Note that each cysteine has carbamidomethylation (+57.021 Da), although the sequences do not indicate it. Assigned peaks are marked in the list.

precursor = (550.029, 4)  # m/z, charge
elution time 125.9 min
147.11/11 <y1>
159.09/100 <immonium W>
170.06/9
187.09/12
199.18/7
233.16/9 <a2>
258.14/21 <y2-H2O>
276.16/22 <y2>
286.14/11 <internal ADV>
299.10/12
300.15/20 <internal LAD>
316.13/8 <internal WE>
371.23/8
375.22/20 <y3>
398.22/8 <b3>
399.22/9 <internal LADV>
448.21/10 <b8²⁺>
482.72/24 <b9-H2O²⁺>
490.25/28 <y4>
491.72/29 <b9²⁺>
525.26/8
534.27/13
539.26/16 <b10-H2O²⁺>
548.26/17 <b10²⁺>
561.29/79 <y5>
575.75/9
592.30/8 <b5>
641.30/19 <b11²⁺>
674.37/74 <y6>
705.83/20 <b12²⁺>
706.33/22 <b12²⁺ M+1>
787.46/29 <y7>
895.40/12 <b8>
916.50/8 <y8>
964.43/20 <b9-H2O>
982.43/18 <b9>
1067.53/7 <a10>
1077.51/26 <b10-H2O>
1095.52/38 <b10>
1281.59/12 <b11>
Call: FLHGHSTDSLWEILADVEK
Est. probability: 99%
Calculated monoisotopic mass: 2196.0851 Da
Intensity explained: 91%
Cleavages seen: 13 of 18
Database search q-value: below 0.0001
Source protein: Uncharacterized protein (Bd2672, Q6MJU6)
Precursor neutral mass: 2196.087 Da
Order taken from the database: F1-H3, G4-H5, S6-D8

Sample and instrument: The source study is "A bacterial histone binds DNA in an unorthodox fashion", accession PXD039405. Experimental condition: organism: Bdellovibrio bacteriovorus; material: cells; extract: whole cell extract; method: Q Exactive, HCD, 120 min gradient. Protease used: trypsin. The spectra were recorded with HCD fragmentation.